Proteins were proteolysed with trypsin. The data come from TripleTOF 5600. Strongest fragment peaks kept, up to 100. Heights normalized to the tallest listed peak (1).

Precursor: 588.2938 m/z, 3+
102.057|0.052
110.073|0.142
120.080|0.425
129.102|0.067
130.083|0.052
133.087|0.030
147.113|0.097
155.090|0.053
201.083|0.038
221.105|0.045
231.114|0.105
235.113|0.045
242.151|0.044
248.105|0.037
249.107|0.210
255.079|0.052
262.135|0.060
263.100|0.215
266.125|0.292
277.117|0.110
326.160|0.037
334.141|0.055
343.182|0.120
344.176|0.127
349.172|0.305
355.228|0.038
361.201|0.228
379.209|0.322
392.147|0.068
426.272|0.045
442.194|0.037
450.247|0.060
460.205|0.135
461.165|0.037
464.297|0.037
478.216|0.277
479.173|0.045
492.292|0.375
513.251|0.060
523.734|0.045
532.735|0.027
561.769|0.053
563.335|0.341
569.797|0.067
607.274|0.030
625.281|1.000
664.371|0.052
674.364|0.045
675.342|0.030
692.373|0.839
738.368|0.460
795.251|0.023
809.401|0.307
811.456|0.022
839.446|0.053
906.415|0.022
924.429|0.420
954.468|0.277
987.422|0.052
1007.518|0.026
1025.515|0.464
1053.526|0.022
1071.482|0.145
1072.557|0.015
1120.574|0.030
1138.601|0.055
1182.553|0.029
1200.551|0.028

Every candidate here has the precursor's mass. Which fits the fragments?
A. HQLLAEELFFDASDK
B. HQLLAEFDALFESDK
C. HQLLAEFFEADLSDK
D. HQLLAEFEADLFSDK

B fits best. The b and y ions that match come to 10 for A, 21 for B, 12 for C and 12 for D.

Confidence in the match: 99%
Interpreted peaks: 110.073 [immonium H], 120.080 [immonium F], 129.102 [y1-H2O], 147.113 [y1], 242.151 [int(QL)], 262.135 [y2], 266.125 [b2], 277.117 [int(EF)], 334.141 [int(FDA)], 349.172 [y3], 361.201 [b3-H2O], 379.209 [b3], 392.147 [int(EFD)], 426.272 [int(QLLA)], 460.205 [y4-H2O], 464.297 [a4], 478.216 [y4], 492.292 [b4], 513.251 [b9(2+)], 563.335 [b5], 569.797 [b10(2+)], 607.274 [y5-H2O], 625.281 [y5], 674.364 [b6-H2O], 675.342 [b6-NH3], 692.373 [b6], 738.368 [y6], 809.401 [y7], 839.446 [b7], 906.415 [y8-H2O], 924.429 [y8], 954.468 [b8], 1025.515 [b9], 1071.482 [y9], 1120.574 [b10-H2O], 1138.601 [b10], 1200.551 [y10]